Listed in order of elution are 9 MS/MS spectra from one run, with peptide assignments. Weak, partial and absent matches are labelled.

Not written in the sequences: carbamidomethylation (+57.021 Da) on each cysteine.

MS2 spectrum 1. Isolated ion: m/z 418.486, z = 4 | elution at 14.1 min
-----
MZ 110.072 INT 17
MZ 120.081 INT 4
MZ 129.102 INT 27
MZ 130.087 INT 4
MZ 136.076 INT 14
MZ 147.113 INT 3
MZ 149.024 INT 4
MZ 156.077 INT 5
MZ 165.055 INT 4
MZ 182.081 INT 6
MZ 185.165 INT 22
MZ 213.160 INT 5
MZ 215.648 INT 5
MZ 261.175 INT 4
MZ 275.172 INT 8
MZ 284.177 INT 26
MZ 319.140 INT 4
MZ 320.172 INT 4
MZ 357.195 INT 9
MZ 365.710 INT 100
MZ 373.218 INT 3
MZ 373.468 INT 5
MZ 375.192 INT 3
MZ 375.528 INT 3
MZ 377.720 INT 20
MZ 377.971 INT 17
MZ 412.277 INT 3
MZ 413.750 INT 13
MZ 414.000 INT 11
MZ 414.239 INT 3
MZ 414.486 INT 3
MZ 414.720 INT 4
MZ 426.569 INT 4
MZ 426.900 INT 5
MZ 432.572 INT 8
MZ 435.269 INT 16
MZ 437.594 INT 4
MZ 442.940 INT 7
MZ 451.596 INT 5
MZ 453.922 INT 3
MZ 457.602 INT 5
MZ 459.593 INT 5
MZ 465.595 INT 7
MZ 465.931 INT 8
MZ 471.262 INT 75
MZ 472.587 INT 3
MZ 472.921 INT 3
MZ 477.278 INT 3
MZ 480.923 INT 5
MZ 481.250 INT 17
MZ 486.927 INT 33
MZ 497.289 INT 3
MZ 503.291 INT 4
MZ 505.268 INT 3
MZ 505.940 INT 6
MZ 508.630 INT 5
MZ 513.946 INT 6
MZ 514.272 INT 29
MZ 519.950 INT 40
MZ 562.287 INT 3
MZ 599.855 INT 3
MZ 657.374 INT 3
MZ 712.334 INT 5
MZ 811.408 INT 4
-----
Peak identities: imm(H) (110.072), imm(Y) (136.076), y1 (182.081), a2 (185.165), b2 (213.160), y2 (319.140), y5-17^2 (357.195), y5^2 (365.710), internal VRR (412.277), b7^2 (413.750), b11^3 (451.596), b8^2 (471.262), y11^3 (486.927), b12^3 (497.289), y12^3 (519.950)
Candidate: IVATRERDVRRHY
Confidence in the match: 90%
Modified residues: none
Chemical formula: C71H119N27O20
Calculated mass: 1669.9125 Da
Share of listed intensity explained: 51%
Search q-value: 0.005
Species: Homo sapiens

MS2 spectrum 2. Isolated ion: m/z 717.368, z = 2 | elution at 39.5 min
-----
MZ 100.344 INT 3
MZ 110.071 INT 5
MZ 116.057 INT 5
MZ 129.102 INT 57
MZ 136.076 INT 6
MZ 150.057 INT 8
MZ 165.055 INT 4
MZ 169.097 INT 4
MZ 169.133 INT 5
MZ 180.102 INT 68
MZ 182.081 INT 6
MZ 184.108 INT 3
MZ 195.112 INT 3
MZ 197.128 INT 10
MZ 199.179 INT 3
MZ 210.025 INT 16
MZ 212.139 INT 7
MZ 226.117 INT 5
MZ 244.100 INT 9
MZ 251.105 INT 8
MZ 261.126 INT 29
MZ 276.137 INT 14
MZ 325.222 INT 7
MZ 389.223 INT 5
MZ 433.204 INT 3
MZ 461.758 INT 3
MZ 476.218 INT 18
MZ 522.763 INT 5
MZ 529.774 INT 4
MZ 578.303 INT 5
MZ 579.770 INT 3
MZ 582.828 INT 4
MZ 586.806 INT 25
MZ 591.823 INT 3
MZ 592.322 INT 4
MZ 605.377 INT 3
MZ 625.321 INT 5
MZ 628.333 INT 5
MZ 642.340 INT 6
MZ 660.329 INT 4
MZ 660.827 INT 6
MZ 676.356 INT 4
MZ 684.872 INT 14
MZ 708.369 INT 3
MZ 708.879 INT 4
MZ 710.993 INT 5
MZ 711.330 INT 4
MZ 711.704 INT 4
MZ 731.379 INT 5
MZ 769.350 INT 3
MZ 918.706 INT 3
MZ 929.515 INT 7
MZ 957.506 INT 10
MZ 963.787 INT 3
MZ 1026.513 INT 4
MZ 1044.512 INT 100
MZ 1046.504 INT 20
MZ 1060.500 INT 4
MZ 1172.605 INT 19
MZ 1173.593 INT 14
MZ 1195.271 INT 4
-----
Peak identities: no assignments
Candidate: no confident match

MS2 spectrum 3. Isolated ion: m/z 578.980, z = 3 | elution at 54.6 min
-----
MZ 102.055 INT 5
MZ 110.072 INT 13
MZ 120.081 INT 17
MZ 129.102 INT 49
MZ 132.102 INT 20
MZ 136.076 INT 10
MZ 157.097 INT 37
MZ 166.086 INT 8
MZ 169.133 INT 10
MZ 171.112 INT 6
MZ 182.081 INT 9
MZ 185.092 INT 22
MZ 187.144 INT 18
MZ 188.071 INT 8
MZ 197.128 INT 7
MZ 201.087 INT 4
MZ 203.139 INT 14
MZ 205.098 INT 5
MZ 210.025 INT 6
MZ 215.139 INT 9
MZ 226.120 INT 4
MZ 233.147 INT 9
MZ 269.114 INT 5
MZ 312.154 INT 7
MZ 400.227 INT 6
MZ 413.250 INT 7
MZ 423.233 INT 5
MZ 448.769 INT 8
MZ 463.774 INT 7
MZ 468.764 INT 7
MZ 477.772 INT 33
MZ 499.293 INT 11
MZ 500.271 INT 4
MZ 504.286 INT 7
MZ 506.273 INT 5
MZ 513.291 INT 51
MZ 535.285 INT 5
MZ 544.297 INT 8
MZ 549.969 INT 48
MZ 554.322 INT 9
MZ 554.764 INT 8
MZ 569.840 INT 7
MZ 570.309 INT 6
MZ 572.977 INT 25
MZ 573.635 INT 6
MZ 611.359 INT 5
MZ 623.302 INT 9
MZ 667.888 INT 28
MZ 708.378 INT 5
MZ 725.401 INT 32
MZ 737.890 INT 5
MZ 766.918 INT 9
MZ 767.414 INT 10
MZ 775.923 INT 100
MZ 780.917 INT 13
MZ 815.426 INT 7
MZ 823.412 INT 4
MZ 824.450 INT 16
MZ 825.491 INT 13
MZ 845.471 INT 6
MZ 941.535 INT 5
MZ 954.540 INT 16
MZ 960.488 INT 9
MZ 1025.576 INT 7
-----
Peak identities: imm(H) (110.072), y1 (132.102), a2 (157.097), b2 (185.092), y2-18 (215.139), y2 (233.147), internal AHIT (423.233), y15^3 (549.969), precursor-18^3 (572.977), y12^2 (667.888), y13^2 (725.401), y14-18^2 (766.918), y14-17^2 (767.414), y14^2 (775.923), y15^2 (824.450)
Candidate: SPTDNLPRGSRAHITL
Confidence in the match: 90%
Modified residues: none
Chemical formula: C73H123N25O24
Calculated mass: 1733.9173 Da
Share of listed intensity explained: 44%
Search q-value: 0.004
Species: Homo sapiens

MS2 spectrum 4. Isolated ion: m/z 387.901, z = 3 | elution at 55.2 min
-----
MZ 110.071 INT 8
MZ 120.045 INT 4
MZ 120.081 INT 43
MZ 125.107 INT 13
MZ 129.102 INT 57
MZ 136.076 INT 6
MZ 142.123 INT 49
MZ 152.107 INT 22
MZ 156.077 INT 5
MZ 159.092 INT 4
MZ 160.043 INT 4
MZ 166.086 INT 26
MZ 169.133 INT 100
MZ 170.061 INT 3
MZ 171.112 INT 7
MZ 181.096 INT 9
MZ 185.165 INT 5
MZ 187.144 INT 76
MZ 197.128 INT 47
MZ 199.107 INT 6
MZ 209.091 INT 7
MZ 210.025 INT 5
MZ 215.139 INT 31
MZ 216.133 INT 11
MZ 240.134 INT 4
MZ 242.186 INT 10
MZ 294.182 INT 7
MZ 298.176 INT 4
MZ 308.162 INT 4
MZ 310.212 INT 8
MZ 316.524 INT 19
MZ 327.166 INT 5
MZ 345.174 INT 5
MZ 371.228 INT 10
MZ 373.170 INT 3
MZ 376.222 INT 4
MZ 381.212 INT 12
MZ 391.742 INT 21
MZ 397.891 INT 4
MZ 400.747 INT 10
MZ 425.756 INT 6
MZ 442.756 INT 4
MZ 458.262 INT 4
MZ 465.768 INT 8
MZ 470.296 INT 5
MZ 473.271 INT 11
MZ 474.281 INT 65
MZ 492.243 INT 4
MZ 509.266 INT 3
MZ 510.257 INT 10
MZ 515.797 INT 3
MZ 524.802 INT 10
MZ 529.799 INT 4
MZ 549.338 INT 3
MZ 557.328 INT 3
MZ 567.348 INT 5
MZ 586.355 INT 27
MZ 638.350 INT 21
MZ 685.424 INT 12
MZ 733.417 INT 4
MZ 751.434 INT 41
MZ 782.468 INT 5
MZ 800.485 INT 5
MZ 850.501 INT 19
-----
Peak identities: imm(F) (120.081), y1 (166.086), internal TP-28 (171.112), internal TP-18 (181.096), a2 (187.144), b2-18 (197.128), internal TP (199.107), b2 (215.139), internal SK (216.133), internal LK (242.186), y2 (294.182), internal TPV (298.176), internal PVL (310.212), y8^3 (316.524), internal KES-18 (327.166), internal KES (345.174), internal LKE (371.228), y6^2 (376.222), y3 (381.212), y7^2 (425.756), internal LKES (458.262), y8-17^2 (465.768), internal VLKE (470.296), internal KESK (473.271), y8^2 (474.281), y4-18 (492.243), y4 (510.257), y9-18^2 (515.797), y9^2 (524.802), internal PVLKE (567.348), y5 (638.350), y6-18 (733.417), y6 (751.434), y7 (850.501)
Candidate: LTPVLKESKF
Confidence in the match: 99%
Modified residues: none
Chemical formula: C55H92N12O15
Calculated mass: 1160.6805 Da
Share of listed intensity explained: 58%
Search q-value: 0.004
Species: Homo sapiens

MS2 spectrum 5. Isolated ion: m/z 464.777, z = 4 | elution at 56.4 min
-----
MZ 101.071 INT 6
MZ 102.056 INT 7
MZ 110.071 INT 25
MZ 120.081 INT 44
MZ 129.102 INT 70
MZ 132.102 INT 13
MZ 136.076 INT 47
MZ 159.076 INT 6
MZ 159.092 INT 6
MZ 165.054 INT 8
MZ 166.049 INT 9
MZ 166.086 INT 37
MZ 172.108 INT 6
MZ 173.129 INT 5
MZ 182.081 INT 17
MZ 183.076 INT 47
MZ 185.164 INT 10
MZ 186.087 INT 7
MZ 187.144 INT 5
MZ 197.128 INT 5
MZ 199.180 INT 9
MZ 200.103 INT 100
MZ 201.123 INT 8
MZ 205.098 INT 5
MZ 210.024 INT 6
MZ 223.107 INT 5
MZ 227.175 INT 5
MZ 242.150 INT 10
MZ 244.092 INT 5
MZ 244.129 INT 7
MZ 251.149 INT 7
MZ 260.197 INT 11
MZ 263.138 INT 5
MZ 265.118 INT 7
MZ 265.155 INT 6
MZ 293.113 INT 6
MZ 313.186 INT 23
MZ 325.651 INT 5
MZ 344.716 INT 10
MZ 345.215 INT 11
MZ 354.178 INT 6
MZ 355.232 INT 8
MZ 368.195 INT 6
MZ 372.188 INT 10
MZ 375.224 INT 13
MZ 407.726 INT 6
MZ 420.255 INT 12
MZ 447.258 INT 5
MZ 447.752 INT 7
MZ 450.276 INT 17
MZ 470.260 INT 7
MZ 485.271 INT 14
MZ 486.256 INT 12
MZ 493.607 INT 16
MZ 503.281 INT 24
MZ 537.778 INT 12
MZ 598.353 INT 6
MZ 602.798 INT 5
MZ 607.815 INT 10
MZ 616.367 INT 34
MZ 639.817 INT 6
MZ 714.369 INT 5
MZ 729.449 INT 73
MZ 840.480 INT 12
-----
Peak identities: no assignments
Candidate: no peptide assigned

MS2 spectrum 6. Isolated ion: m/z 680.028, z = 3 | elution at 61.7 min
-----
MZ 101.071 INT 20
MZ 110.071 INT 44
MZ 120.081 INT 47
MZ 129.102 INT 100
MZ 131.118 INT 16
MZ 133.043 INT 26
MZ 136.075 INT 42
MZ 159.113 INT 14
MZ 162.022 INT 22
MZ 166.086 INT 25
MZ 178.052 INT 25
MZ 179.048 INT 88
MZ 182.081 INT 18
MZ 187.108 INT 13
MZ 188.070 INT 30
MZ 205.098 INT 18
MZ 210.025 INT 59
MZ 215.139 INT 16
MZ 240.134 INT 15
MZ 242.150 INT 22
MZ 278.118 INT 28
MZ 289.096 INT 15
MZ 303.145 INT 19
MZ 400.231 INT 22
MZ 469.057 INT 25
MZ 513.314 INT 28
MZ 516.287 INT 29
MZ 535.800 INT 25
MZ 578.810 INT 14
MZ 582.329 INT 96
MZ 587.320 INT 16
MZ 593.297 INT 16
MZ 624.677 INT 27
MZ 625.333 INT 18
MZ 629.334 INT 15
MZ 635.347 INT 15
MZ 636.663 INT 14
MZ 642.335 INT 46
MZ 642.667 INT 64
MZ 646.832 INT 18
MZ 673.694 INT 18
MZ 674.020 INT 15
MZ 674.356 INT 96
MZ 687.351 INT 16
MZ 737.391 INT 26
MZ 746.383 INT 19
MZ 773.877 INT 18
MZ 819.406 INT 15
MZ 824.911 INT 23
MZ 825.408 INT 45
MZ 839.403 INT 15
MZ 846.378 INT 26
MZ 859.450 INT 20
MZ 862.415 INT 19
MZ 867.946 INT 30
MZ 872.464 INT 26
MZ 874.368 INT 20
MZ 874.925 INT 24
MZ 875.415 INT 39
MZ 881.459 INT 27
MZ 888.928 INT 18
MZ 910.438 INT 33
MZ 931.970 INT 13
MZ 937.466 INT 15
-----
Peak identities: no assignments
Candidate: not identified

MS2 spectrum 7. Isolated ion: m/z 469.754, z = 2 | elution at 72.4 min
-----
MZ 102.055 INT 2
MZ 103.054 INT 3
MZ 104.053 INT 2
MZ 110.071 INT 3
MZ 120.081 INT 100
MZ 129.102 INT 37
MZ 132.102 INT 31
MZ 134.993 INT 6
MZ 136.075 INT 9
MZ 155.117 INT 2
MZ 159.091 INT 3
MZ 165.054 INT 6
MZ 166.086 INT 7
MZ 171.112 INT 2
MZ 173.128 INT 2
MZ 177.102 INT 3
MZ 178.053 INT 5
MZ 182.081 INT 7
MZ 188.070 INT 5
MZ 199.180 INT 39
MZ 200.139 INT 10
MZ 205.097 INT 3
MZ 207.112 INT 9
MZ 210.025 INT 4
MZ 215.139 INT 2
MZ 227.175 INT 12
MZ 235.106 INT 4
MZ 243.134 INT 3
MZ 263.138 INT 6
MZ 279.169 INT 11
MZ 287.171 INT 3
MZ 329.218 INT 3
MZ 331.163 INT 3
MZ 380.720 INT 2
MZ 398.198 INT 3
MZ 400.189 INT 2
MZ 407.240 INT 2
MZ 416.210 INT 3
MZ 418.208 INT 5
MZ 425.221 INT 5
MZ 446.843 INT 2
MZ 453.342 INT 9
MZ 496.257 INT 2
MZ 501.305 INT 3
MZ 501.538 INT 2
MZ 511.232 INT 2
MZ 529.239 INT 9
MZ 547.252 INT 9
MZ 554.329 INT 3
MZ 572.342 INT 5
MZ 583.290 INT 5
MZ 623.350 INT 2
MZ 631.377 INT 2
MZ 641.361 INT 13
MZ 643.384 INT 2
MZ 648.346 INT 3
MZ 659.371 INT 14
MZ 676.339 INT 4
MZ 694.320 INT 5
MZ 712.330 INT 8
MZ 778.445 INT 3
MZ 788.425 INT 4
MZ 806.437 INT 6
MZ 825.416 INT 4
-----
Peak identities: imm(E) (102.055), imm(M) (104.053), imm(F) (120.081), y1 (166.086), a2 (199.180), b2 (227.175), internal SAK (287.171), internal ESAK (416.210), internal SAKM (418.208), y3 (425.221), y4 (496.257), y5 (583.290), y6-18 (694.320), y6 (712.330), y7 (825.416)
Candidate: LLESAKMF
Confidence in the match: 98%
Modified residues: none
Chemical formula: C43H71N9O12S
Calculated mass: 937.4943 Da
Share of listed intensity explained: 41%
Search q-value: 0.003
Species: Homo sapiens

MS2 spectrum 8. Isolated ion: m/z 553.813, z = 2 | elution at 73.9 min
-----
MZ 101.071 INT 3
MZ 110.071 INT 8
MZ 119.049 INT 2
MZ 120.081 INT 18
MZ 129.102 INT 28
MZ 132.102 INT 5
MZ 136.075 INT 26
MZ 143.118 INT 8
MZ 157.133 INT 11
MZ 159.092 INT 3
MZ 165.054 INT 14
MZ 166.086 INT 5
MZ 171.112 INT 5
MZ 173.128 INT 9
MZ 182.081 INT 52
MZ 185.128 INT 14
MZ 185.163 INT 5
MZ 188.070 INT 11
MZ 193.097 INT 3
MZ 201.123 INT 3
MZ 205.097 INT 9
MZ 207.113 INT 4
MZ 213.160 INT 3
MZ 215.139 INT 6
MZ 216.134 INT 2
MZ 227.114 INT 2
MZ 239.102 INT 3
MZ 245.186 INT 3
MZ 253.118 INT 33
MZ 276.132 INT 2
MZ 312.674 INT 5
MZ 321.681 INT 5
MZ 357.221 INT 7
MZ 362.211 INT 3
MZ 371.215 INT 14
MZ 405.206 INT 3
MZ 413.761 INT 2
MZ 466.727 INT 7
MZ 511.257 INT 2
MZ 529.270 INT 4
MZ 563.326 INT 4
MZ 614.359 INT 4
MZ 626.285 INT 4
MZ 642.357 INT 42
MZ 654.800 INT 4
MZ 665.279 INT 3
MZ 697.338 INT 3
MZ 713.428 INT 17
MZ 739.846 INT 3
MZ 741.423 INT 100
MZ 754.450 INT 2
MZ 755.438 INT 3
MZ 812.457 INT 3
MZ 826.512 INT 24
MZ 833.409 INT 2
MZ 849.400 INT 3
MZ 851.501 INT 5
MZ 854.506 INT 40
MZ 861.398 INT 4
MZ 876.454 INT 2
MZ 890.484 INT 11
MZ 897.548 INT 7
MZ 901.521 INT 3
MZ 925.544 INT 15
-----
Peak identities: imm(Y) (136.075), internal IA-28 (157.133), y1 (182.081), internal IA (185.128), internal LV-28 (185.163), internal LV (213.160), internal TL (215.139), b2-17 (227.114), y2 (253.118), b6-18^2 (312.674), b6^2 (321.681), b7-18^2 (362.211), b7^2 (371.215), b5-18 (511.257), b5 (529.270), a6 (614.359), b6 (642.357), a7 (713.428), b7 (741.423), a8 (826.512), b8 (854.506), a9 (897.548), b9 (925.544)
Candidate: SRSPTLVIAY
Confidence in the match: 95%
Modified residues: none
Chemical formula: C50H83N13O15
Calculated mass: 1105.6132 Da
Share of listed intensity explained: 66%
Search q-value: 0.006
Species: Homo sapiens

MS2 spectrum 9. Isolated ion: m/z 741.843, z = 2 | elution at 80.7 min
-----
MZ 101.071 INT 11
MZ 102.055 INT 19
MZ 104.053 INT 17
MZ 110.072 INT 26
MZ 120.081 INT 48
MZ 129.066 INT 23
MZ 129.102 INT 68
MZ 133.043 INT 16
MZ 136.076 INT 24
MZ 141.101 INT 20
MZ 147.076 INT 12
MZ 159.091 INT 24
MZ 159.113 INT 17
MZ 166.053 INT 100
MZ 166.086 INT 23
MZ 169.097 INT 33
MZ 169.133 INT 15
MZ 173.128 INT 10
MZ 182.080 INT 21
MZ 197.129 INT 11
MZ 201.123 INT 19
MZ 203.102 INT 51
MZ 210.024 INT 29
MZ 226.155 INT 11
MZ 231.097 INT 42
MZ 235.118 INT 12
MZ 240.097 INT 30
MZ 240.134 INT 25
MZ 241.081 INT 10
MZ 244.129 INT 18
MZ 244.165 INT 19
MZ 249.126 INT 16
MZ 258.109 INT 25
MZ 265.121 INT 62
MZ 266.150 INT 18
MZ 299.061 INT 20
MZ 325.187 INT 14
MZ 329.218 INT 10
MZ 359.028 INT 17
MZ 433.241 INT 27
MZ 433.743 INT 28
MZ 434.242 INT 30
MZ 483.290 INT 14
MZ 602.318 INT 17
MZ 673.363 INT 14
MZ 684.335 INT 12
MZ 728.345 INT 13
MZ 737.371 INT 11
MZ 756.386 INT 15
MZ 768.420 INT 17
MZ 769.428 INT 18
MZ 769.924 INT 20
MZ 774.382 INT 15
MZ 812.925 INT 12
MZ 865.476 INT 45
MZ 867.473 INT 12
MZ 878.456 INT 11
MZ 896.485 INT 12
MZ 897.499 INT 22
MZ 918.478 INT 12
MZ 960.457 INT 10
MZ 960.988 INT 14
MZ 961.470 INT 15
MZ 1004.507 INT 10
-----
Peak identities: no assignments
Candidate: no reliable match

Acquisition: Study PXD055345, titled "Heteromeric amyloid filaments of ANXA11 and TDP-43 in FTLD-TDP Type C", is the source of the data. Sample source (organism): Homo sapiens. Sample details: material: prefrontal cortex, sarkosyl-insoluble filament extract; clinical group: FTLD-TDP type C; extract: sarkosyl-insoluble, chymotrypsin digest; fraction: 4. The protein sample was treated with chymotrypsin for digestion. Fragmentation by HCD; spectra measured on Q Exactive Plus.